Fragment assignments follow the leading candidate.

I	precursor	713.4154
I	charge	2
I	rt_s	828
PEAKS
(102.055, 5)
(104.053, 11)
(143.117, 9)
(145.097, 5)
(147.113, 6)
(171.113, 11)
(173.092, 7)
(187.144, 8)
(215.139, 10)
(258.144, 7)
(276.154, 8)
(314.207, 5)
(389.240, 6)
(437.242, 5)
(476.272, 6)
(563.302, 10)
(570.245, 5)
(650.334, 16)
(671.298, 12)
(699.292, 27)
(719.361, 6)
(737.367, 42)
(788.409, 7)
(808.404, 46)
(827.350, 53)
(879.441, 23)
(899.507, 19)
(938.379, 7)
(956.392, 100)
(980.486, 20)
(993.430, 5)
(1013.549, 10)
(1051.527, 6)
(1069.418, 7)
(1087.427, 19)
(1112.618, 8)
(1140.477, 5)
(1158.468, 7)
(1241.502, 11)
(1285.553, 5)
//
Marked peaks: 899.507 y7 | 215.139 b2 | 1013.549 y8 | 1112.618 y9 | 187.144 a2 | 314.207 b3
Possible sequences:
1. TLVVNPWLTQVR (90%)
Modified residues: none; Elemental formula: C66H108N18O17; Theoretical neutral mass: 1424.8140 Da; Precursor mass error: +1.6 ppm; Cleavages seen: 4 of 11; Measured neutral mass: 1424.816 Da; Order not fixed by the main ion series: T1-L2, P6-R12

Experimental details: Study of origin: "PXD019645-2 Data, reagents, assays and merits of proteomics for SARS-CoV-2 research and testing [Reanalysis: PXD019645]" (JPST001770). Digestion: trypsin. The instrument was Orbitrap Fusion Lumos.